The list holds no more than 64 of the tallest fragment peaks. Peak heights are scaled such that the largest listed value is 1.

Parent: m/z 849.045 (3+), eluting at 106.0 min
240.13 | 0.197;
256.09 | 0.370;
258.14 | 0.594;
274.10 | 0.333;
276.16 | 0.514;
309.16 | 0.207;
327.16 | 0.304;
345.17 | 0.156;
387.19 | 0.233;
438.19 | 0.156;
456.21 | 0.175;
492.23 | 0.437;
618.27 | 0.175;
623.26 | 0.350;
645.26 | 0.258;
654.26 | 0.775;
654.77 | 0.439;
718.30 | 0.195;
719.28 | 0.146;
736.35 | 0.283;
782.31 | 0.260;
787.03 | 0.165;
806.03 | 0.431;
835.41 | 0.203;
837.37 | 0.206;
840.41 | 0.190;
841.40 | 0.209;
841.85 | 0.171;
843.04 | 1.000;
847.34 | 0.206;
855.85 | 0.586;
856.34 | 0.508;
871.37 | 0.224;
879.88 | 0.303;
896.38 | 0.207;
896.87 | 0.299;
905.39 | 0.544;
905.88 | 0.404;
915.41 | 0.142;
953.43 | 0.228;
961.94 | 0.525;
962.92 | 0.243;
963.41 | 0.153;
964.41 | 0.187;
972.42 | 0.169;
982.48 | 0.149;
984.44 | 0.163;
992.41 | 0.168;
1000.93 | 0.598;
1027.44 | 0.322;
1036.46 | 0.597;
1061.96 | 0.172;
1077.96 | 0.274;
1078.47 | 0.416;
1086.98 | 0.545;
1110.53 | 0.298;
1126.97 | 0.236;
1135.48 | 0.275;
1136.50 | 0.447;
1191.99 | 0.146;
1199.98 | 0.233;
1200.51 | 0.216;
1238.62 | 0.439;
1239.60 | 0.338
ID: EGSVTAGNAPGVNDGAGAFVLMSEEK and a calcium ion in place of two protons (+37.947 Da), position not fixed by the fragments
Confidence: fairly confident
Protein: acetyl-CoA C-acetyltransferase (BATR1942_10390, A0ABM5LYN8)
Species: Bacillus atrophaeus
Measured neutral mass: 2544.113 Da
Fragment ions: [(276.16, "y2"), (492.23, "y4"), (623.26, "y5"), (736.35, "y6"), (835.41, "y7"), (982.48, "y8"), (1110.53, "y10"), (1238.62, "y12"), (879.88, "y17(2+)"), (915.41, "y18(2+)"), (972.42, "y19(2+)"), (1000.93, "y20(2+)"), (1036.46, "y21(2+)"), (1086.98, "y22(2+)"), (1136.50, "y23(2+)"), (806.03, "y25(3+)"), (274.10, "b3"), (258.14, "y2-H2O"), (387.19, "y3-H2O"), (871.37, "y17-NH3(2+)"), (963.41, "y19-H2O(2+)"), (992.41, "y20-NH3(2+)"), (1027.44, "y21-H2O(2+)"), (1077.96, "y22-H2O(2+)"), (1078.47, "y22-NH3(2+)"), (256.09, "b3-H2O"), (456.21, "b5-H2O"), (843.04, "prec-H2O(3+)"), (345.17, "internal GSVT")]

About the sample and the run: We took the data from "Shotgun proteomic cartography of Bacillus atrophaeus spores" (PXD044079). Species of origin: Bacillus atrophaeus ATCC 9372. Recorded for this sample: strain: ATCC 9372; material: spores; extract: SDS-PAGE single band, trypsin digest. The proteins had been digested by trypsin. Acquisition was done on Q Exactive HF.